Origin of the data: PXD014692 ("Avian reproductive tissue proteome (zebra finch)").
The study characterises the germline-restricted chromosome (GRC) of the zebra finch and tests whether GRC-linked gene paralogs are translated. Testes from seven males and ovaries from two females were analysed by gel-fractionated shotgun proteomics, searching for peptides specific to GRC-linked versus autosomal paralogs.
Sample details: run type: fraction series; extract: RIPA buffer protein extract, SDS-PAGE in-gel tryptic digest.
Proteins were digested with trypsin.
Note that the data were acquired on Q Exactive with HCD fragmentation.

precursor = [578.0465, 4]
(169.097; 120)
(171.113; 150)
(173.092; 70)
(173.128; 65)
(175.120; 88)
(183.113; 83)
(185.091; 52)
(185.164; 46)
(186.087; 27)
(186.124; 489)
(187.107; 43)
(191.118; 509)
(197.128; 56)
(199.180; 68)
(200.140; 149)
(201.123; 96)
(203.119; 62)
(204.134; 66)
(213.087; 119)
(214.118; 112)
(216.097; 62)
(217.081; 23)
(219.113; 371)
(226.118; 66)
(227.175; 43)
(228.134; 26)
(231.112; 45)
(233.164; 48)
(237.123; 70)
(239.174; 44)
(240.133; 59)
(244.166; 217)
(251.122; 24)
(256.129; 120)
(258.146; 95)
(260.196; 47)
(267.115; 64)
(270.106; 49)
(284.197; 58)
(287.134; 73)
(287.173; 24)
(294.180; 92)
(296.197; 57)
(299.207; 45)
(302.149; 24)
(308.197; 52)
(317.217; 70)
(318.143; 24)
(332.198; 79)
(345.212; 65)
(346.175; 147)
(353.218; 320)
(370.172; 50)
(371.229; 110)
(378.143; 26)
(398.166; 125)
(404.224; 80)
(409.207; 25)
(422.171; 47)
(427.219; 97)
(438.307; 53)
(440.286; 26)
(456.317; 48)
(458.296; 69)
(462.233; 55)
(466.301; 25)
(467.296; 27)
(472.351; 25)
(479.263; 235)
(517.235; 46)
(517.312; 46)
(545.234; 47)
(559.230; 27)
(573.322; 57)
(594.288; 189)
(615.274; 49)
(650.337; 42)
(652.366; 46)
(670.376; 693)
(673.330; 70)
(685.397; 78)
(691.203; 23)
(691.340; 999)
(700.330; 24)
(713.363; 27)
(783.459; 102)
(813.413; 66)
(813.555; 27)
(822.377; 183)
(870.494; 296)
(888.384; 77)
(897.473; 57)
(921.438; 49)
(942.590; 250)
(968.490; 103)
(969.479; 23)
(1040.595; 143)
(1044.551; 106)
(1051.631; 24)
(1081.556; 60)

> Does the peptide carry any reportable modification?
Modifications to report: none.

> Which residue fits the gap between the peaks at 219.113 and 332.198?
The residue mass of leucine or isoleucine (L/I) is 113.084, which matches the gap of 113.085.

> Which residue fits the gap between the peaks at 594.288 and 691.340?
Measured gap 97.052 versus residue mass 97.053: a match to proline (P).

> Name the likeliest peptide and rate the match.
AFIGKPAPDFTATAVMPDGQFK
Probability: 99%

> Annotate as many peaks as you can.
  294.180 y2
  479.263 y4
  240.133 y4(2+)
  594.288 y5
  691.340 y6
  346.175 y6(2+)
  822.377 y7
  921.438 y8
  219.113 b2
  332.198 b3
  517.312 b5
  685.397 b7
  897.473 b9
  1044.551 b10
  462.233 y4-NH3
  673.330 y6-H2O
  650.337 b13-H2O(2+)
  191.118 a2
  270.106 PDG internal
  299.207 IGK internal
  398.166 PDGQ internal
  545.234 PDGQF internal
Looks chimeric with: LGLSIPDLTPK (2+, m/z 577.34): b2 171.113, y2 244.166, b3 284.197, y3 345.212, b4 371.229, y4 458.296, y5 573.322, y6 670.376, y7 783.459, y8 870.494, y10 1040.595